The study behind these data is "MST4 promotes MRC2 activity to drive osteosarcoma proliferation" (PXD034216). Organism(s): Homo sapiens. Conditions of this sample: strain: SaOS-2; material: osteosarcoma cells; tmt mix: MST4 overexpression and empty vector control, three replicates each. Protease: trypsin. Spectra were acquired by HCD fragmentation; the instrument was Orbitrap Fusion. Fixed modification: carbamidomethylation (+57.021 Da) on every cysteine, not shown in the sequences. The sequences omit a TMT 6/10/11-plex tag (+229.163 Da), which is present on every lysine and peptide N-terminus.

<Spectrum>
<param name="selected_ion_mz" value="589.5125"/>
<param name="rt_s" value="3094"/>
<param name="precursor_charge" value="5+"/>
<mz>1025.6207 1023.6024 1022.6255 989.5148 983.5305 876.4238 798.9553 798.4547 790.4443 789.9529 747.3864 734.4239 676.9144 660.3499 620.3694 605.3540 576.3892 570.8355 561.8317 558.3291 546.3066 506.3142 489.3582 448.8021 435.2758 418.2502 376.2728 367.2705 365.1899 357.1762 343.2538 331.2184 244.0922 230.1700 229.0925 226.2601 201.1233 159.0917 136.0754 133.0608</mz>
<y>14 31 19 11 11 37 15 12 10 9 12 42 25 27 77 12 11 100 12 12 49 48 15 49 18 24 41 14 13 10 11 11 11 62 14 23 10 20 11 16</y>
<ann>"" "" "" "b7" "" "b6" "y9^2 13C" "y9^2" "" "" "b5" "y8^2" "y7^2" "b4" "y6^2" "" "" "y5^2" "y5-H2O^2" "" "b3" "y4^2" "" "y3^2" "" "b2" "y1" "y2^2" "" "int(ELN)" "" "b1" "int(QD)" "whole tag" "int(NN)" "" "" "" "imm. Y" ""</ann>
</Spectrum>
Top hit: TSQNSELNNMQDLVEDYKK
Conf.: 99%
Other possibilities: n/a
Mods: only the fixed ones
Monoisotopic mass: 2942.5264 Da
Error: -0.1 ppm
Intensity explained: 74%
Bond coverage: 16 of 18
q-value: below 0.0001
Protein match: Keratin, type II cytoskeletal 2 epidermal (KRT2, P35908)
Organism: Homo sapiens
Observed mass: 2942.526 Da
Residues the ladder does not order: N8-M10